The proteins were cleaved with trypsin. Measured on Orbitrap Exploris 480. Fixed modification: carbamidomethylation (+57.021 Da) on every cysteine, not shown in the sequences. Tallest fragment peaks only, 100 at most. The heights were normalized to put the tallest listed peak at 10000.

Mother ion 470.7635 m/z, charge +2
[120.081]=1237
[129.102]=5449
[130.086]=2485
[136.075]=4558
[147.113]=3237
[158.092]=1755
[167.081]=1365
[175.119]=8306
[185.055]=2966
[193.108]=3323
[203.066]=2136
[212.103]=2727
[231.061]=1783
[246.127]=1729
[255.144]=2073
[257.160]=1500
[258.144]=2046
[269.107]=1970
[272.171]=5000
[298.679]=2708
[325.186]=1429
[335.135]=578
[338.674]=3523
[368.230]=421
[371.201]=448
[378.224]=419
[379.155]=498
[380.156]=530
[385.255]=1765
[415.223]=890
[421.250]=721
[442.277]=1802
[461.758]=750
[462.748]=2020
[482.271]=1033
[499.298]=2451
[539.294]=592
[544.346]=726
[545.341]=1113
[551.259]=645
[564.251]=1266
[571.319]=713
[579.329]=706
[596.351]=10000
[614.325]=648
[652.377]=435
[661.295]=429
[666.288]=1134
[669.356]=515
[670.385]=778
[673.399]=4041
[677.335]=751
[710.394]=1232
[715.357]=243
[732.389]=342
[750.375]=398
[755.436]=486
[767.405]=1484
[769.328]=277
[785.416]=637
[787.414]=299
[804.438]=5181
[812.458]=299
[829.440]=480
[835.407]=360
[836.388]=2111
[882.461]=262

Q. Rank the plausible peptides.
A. ESKPGGLPR
Conf.: 0.99

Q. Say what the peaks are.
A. 175.119 is y1, 272.171 is y2, 385.255 is y3, 442.277 is y4, 499.298 is y5, 596.351 is y6, 298.679 is y6^2, 669.356 is b7, 158.092 is y1-NH3, 255.144 is y2-NH3, 368.230 is y3-NH3, 482.271 is y5-NH3, 579.329 is y6-NH3, 461.758 is precursor-H2O^2, 212.103 is PGG internal, 325.186 is PGGL internal

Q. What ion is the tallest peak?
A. Ion: y6. m/z: 596.351. Corresponds to the last 6 residues (PGGLPR), charge 1+.

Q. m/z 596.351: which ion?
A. The ion y6 gives the peak at m/z 596.351; it corresponds to the last 6 residues (PGGLPR), charge 1+.

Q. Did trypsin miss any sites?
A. No missed sites.